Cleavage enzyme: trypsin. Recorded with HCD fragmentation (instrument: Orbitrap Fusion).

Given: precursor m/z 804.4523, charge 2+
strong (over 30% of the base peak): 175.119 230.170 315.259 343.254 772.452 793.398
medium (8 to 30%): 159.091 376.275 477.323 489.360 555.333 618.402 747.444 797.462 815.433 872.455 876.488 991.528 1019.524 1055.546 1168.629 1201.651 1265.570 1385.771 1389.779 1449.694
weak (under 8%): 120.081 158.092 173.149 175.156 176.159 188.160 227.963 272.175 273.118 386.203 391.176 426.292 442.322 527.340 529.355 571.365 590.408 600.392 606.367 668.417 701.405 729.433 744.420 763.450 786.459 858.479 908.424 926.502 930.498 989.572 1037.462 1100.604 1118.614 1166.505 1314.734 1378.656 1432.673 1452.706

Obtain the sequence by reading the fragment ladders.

For the precursor at m/z 804.4523 in charge state 2+, the neutral mass is 1606.890 Da.

y ladder from the C-terminus, baseline water + proton = 19.018:
y1 376.275: +357.257 = K(+229.16)
y2 489.360: +113.085 = L/I
y3 618.402: +129.042 = E
y4 747.444: +129.042 = E
y5 876.488: +129.044 = E
y6 989.572: +113.084 = L/I
y7 1118.614: +129.042 = E
Step from the last y ion to MH+: 489.28 = a gap consistent with L/I + M(+15.99), or P + Y, after taking off the terminal +229.16

So far the sequence reads (489.28 Da)ELEEELK[TMT6plex], with masses in place of the unread parts. Any L could be I.

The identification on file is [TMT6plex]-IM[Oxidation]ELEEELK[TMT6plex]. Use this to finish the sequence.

[TMT6plex]-IM[Oxidation] weighs 489.282, for the gap of 489.28.
Peptide mass: 1606.889 Da (calculated).

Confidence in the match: almost certain, 99%
Peak identities: {"whole tag": 230.170, "a1+": 315.259, "b1+": 343.254, "y1+": 376.275, "b2-CH4SO+": 426.292, "y2+": 489.360, "b3-CH4SO+": 555.333, "y3-H2O+": 600.392, "y3+": 618.402, "b4-CH4SO+": 668.417, "y4-H2O+": 729.433, "y4+": 747.444, "p-CH4SO++": 772.452, "b5-CH4SO+": 797.462, "y5-H2O+": 858.479, "y5+": 876.488, "b6-CH4SO+": 926.502, "y6+": 989.572, "b7-CH4SO+": 1055.546, "y7-H2O+": 1100.604, "y7+": 1118.614, "b8-CH4SO+": 1168.629, "y8-CH4SO+": 1201.651}